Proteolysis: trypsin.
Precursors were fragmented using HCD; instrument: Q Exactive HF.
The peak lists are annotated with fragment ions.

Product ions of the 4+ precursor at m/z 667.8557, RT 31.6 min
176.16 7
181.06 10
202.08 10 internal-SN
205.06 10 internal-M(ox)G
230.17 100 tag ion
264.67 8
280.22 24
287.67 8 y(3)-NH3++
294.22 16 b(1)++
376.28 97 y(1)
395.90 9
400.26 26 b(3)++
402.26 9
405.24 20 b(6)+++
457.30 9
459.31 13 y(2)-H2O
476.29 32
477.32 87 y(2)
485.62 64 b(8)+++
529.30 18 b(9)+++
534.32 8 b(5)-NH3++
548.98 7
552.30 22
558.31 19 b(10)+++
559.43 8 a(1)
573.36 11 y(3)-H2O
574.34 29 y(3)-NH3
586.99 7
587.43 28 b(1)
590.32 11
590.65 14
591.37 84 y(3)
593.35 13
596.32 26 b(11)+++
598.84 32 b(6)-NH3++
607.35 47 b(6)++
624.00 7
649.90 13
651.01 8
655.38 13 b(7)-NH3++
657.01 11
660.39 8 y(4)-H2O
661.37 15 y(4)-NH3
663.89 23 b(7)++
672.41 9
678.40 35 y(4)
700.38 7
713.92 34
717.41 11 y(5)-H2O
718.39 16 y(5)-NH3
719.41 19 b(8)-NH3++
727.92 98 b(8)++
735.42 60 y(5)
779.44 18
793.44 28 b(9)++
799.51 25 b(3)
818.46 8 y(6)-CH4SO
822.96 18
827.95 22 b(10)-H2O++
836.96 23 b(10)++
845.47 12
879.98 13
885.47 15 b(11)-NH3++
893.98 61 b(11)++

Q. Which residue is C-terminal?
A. Lysine (K)

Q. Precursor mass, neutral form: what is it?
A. Neutral mass = 4 × (m/z − 1.00728) = 2667.394 Da.

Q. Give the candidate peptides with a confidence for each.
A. (tmt)-K(tmt)PDREEIQMSNM(ox)GSNTK(tmt)
P(correct): 99%
Alternative assignments: none in contention

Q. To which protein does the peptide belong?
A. Catenin delta-1 (CTNND1, O60716), residues 882 to 898.